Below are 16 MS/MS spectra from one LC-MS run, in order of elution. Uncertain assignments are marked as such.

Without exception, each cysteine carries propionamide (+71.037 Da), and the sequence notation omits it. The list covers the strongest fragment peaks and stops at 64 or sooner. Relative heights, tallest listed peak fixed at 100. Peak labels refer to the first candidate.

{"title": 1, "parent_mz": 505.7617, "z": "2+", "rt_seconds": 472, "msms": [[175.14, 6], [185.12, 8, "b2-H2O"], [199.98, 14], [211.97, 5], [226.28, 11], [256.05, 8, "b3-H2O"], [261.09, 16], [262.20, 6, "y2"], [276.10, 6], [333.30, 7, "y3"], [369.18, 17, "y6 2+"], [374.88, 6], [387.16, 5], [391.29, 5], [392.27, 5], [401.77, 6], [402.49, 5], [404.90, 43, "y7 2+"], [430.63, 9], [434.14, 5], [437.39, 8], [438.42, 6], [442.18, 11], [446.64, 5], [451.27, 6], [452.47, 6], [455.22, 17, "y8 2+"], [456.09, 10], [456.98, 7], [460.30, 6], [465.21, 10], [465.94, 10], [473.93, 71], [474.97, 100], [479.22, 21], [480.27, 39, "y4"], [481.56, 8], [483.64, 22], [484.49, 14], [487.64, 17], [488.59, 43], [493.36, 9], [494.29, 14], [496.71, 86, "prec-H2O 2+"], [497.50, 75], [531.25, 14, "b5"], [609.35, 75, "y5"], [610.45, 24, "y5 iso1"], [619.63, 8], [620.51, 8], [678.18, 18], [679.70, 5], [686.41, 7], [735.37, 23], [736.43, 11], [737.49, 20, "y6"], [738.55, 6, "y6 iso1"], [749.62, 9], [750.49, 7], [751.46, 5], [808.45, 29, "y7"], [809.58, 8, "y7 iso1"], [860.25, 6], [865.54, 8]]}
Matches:
  TTAKEFASR	0.90
Molecular formula: C43H71N13O15

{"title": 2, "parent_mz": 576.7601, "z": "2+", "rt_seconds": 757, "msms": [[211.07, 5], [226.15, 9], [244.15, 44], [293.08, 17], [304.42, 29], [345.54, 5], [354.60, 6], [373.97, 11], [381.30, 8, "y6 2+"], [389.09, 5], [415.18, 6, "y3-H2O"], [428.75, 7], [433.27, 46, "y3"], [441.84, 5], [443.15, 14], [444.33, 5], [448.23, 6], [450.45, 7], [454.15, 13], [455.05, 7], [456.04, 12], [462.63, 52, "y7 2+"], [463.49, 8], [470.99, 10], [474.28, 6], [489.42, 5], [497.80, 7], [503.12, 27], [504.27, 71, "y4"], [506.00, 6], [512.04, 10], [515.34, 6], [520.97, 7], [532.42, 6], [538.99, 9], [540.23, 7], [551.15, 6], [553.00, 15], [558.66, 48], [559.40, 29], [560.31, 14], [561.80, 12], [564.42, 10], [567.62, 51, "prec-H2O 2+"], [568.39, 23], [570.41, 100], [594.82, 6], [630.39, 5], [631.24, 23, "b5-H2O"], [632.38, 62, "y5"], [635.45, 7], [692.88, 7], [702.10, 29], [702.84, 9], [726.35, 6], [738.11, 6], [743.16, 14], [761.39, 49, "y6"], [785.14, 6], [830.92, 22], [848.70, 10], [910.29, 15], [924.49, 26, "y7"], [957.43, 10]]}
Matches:
  EVYEQAEER	0.98
Molecular formula: C48H73N13O20

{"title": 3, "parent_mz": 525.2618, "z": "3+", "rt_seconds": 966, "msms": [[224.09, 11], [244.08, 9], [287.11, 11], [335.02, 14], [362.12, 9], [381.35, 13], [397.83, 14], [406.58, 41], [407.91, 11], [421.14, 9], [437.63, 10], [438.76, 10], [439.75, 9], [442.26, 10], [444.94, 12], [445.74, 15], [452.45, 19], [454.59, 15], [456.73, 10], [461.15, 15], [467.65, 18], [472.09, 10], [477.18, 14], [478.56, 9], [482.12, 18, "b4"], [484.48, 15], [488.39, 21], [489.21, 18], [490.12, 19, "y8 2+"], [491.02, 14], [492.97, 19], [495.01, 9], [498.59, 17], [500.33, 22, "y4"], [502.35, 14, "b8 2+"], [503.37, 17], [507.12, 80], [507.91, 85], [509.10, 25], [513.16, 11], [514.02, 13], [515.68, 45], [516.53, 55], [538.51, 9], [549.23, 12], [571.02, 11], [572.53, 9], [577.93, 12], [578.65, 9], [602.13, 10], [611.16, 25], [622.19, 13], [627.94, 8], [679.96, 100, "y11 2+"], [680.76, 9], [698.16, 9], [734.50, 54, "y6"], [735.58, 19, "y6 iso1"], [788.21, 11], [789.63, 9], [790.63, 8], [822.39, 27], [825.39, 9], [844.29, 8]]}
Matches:
  SQHENPFYAPQKK	0.70

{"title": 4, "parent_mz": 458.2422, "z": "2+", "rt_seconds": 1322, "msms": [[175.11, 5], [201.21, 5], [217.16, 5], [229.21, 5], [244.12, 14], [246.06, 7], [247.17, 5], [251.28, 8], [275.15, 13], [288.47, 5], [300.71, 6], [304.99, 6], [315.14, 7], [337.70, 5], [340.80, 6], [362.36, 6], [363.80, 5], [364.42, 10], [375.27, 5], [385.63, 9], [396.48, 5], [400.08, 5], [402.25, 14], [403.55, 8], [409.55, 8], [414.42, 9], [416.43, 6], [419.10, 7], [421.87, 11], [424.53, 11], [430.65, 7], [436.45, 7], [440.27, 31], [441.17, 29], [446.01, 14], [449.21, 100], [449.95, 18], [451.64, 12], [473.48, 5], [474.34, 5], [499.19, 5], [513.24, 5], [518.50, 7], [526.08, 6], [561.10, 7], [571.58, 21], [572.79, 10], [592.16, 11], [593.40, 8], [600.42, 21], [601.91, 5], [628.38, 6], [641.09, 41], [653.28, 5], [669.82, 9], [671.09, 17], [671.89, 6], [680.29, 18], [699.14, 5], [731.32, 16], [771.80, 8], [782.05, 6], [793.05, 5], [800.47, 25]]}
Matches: unidentified

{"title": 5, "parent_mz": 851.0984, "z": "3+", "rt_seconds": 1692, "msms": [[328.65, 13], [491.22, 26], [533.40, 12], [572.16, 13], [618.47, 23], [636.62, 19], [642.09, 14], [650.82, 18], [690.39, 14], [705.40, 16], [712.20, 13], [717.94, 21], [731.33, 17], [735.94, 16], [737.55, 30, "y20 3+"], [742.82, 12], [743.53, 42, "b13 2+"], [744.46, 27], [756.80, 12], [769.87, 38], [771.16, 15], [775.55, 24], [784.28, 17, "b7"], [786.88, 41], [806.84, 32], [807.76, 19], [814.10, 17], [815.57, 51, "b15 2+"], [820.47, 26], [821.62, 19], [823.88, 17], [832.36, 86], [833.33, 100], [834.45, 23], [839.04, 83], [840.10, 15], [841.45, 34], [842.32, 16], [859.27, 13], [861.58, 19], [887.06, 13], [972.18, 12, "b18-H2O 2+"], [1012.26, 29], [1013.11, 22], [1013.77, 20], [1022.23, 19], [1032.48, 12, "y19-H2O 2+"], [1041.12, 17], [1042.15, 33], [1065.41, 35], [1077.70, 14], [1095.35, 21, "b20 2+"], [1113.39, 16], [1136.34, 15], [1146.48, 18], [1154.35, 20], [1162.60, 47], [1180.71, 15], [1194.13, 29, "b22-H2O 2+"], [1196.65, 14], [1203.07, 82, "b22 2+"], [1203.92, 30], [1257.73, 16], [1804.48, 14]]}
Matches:
  IIDKNTVEVTKEDGSTETVETDK	0.65

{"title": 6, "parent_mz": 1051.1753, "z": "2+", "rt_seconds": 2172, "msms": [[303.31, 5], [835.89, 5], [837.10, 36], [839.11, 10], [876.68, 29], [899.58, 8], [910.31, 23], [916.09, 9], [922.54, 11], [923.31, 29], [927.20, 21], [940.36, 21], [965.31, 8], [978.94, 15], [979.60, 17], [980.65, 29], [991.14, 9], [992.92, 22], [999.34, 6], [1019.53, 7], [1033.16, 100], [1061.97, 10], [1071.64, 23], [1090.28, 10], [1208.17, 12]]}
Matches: unknown

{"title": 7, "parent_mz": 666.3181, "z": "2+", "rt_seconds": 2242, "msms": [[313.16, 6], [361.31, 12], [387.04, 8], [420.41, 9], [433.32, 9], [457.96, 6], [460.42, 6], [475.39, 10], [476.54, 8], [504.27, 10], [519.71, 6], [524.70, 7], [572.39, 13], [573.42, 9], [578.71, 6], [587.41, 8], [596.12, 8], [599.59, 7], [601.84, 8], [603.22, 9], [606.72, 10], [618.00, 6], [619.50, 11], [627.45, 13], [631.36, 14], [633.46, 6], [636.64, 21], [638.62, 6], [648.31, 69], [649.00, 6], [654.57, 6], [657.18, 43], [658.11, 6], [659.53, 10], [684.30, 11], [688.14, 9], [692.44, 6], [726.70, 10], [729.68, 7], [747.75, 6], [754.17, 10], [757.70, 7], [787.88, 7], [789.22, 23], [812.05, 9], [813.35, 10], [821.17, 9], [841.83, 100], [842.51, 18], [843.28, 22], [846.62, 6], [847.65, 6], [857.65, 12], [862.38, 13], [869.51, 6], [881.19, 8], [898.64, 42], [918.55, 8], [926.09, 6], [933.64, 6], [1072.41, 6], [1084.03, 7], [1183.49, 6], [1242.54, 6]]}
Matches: no reliable match

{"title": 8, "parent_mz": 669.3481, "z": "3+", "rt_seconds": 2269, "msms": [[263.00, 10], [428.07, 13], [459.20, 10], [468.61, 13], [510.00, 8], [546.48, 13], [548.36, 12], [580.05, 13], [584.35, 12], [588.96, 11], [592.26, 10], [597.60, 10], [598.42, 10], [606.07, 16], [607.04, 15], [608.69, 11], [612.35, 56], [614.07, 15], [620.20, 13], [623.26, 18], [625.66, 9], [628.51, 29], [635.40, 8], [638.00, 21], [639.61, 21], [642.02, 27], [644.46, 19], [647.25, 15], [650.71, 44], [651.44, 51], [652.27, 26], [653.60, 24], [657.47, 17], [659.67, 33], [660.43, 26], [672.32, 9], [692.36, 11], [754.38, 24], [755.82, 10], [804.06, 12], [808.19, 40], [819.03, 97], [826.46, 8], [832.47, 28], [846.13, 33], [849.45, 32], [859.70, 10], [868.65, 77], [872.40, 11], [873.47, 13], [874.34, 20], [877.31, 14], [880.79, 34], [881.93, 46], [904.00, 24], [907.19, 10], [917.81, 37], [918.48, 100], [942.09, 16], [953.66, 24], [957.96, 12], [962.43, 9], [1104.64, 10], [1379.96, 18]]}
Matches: unassigned

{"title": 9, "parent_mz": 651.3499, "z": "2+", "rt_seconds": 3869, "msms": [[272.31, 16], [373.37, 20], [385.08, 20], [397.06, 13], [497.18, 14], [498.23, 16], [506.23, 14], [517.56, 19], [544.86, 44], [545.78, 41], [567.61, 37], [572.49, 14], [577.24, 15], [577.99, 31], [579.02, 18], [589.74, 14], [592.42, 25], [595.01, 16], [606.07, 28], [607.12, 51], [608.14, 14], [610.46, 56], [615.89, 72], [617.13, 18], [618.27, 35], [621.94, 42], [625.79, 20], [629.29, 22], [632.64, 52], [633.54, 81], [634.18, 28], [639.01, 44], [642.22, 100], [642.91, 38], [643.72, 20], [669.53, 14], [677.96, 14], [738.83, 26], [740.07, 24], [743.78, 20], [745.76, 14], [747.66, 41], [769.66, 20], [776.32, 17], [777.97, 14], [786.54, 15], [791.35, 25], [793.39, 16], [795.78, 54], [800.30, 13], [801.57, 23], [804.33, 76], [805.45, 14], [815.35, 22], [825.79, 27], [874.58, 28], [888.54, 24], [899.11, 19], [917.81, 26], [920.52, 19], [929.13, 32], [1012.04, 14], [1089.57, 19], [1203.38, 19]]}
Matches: not identified

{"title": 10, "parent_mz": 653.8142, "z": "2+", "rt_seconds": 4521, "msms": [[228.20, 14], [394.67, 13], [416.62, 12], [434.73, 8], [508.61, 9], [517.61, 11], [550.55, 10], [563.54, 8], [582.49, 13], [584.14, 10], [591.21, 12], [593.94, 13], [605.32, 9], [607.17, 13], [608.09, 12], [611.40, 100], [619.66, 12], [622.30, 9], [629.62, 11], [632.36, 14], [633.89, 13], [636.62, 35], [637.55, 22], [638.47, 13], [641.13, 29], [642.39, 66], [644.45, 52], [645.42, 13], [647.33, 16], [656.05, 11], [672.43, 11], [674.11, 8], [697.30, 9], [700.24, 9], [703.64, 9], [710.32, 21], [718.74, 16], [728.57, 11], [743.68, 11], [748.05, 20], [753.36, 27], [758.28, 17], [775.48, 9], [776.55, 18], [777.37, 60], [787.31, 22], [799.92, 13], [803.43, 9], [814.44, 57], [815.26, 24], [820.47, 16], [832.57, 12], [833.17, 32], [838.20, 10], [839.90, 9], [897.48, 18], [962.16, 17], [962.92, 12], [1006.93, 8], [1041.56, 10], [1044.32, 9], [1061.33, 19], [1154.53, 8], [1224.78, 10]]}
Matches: not identified

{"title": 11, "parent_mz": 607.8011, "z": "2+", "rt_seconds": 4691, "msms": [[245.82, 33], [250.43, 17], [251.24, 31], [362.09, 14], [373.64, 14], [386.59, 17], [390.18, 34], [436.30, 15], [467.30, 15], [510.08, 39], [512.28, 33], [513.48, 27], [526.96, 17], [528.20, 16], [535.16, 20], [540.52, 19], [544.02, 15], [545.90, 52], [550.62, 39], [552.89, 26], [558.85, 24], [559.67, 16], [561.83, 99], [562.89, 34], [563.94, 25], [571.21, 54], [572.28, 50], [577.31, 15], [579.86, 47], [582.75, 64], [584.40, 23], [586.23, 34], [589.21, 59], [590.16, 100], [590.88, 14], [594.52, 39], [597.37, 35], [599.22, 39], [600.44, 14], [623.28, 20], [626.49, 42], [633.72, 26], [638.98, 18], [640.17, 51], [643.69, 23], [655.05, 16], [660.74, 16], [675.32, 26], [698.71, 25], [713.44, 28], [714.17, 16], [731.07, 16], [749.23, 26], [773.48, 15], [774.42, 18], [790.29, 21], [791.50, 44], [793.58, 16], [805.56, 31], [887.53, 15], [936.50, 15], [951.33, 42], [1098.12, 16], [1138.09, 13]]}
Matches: unassigned

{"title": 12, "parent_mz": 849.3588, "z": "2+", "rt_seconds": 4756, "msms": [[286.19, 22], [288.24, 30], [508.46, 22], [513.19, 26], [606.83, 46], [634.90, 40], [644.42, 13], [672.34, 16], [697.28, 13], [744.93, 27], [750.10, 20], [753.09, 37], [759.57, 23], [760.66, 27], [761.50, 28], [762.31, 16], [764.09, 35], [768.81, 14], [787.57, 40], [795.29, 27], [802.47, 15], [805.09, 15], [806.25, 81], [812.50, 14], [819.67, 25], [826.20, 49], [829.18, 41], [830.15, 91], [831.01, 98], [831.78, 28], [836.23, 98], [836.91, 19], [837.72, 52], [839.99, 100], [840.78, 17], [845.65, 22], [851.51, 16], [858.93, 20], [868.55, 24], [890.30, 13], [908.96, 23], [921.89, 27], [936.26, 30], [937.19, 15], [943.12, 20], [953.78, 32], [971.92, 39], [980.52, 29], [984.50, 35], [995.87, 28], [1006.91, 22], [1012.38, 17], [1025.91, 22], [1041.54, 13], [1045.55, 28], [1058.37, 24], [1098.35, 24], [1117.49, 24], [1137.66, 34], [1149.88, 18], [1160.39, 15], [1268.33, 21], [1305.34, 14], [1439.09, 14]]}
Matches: no reliable match

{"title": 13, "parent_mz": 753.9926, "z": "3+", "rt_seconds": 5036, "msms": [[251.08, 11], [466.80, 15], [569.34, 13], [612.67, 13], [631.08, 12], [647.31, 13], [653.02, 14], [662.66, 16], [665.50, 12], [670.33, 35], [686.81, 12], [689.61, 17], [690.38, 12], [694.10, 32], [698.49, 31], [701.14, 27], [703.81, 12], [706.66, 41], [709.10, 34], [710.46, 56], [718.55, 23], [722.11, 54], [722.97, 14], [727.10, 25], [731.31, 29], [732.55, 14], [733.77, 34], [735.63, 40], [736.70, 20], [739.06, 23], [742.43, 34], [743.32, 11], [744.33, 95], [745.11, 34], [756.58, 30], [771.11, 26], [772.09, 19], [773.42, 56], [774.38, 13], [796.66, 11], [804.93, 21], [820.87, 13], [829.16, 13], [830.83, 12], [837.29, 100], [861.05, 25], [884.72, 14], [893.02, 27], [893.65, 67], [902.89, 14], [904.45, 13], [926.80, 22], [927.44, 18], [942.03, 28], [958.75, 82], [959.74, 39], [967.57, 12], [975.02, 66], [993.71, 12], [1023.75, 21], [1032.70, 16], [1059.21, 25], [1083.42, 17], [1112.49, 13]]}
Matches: no peptide assigned

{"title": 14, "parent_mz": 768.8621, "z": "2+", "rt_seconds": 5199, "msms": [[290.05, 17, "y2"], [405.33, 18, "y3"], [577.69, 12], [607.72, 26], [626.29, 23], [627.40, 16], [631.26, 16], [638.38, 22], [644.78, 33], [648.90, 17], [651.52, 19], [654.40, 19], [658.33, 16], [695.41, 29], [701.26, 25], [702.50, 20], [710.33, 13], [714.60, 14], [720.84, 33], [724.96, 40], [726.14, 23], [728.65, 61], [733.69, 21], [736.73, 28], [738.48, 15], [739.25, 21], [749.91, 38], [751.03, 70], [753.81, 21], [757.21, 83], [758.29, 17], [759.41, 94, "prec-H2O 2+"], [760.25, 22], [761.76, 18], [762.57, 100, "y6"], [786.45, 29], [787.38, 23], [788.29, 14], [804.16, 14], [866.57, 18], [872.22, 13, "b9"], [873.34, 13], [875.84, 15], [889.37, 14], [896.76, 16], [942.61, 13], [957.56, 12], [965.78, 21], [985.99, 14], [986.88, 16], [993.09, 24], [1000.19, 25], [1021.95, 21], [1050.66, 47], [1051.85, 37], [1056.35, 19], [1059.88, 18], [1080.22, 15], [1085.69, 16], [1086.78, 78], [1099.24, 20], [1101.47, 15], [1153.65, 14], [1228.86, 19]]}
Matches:
  ETGSGTEIPLFDDR	0.35

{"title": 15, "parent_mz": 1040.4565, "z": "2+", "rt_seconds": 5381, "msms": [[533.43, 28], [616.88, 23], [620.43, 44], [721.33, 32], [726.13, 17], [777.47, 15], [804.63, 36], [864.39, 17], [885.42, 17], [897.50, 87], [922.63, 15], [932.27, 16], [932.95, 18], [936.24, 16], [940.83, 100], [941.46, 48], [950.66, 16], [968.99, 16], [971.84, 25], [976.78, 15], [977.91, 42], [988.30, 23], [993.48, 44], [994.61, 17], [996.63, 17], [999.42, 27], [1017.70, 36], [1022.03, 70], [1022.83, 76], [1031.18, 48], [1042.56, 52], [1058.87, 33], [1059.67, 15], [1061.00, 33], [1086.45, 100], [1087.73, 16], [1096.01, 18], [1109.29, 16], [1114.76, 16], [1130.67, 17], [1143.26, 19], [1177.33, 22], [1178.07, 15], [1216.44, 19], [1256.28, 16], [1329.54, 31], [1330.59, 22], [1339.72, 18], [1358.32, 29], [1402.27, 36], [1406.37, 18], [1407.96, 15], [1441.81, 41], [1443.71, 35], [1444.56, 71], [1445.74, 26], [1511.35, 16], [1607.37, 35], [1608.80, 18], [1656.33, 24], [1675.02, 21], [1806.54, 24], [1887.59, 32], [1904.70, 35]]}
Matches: not identified

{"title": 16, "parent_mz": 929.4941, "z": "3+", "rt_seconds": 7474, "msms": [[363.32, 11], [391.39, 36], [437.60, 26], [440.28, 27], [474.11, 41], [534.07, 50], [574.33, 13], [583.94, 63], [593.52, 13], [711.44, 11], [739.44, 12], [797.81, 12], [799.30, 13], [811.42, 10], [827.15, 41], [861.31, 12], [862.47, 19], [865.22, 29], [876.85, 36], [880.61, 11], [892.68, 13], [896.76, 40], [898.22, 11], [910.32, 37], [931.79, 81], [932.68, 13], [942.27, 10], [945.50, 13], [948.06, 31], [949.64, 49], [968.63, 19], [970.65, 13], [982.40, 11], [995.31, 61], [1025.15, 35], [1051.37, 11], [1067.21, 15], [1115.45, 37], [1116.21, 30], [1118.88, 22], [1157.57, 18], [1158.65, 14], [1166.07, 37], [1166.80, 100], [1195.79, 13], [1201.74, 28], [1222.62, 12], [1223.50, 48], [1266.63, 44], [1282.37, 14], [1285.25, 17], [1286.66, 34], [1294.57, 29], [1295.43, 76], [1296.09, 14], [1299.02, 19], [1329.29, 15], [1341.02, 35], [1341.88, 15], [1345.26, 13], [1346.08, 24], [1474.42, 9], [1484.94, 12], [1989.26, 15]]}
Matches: unassigned

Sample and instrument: Source organism: Eubacterium maltosivorans. Sample conditions: material: cells; time: late exponential phase. The proteins had been digested by trypsin. Measured on LTQ Orbitrap (CID). Fragment m/z values are accurate only to about 0.5.